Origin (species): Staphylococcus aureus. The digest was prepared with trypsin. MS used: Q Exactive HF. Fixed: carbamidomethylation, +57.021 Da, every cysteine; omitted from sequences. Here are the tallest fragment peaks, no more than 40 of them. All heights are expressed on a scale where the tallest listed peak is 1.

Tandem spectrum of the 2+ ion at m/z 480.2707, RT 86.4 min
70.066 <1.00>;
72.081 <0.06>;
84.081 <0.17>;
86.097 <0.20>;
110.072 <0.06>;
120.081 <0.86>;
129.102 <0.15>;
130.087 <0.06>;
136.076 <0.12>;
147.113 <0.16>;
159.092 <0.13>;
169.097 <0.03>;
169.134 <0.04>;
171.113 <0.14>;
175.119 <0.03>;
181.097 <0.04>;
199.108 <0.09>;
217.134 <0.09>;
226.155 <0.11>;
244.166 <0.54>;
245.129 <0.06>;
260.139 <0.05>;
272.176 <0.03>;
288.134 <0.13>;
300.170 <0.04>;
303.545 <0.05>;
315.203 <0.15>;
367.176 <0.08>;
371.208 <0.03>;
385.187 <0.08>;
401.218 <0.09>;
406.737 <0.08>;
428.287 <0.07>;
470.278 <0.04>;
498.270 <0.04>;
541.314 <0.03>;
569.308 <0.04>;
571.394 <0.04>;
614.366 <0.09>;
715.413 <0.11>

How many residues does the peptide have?
8 residues in total.

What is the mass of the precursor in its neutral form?
958.527 Da, obtained as 2 × (m/z − 1.00728).

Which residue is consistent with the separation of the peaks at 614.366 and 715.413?
Observed difference: 101.047. Matching residue: threonine (T). Residue mass: 101.048.

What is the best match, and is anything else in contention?
  FPTWLAPK, probability 99%

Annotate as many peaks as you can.
70.066 immonium P
84.081 immonium K-NH3
86.097 immonium L/I
120.081 immonium F
129.102 y1-H2O+
130.087 y1-NH3+
147.113 y1+
159.092 immonium W
169.097 int AP
171.113 int PT-CO
181.097 int PT-H2O
199.108 int PT
217.134 a2+
226.155 y2-H2O+
244.166 y2+
245.129 b2+
260.139 int TW-CO
272.176 int WL-CO
288.134 int TW
300.170 int WL
315.203 y3+
367.176 int PTW-H2O
371.208 int WLA
385.187 int PTW
401.218 int TWL
406.737 y7++
428.287 y4+
498.270 int PTWL
569.308 int PTWLA
614.366 y5+
715.413 y6+

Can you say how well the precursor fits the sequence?
Expected m/z 480.2711; deviation -0.8 ppm.